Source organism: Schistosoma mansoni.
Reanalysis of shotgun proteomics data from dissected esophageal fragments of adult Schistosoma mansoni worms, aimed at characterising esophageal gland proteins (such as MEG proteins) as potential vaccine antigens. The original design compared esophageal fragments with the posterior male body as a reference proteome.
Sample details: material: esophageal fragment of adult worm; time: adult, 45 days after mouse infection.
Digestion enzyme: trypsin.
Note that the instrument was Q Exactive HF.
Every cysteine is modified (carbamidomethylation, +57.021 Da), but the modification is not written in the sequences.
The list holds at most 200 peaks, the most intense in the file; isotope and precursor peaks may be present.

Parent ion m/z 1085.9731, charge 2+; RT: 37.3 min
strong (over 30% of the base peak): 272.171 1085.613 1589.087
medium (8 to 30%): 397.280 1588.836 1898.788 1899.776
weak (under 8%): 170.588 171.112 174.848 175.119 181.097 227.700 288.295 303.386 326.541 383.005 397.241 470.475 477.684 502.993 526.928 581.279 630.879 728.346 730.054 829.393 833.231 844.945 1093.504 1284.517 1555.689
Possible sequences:
1. GGPTSSEGGQGYTYTFHGDPR (fairly high, 90%)
Elemental formula: C93H131N27O34
Calculated monoisotopic mass: 2169.9352 Da
Mass error: -1.6 ppm
Bonds covered: 7 of 20
Precursor neutral mass: 2169.932 Da
Order taken from the database: G1-E7, G8-Y12, T13-Y14, H17-D19
Ion assignments: [(175.12, "y(1)+"), (272.17, "y(2)+"), (581.28, "y(5)+"), (728.35, "y(6)+"), (829.39, "y(7)+"), (1093.50, "y(9)+"), (1555.69, "y(14)+")]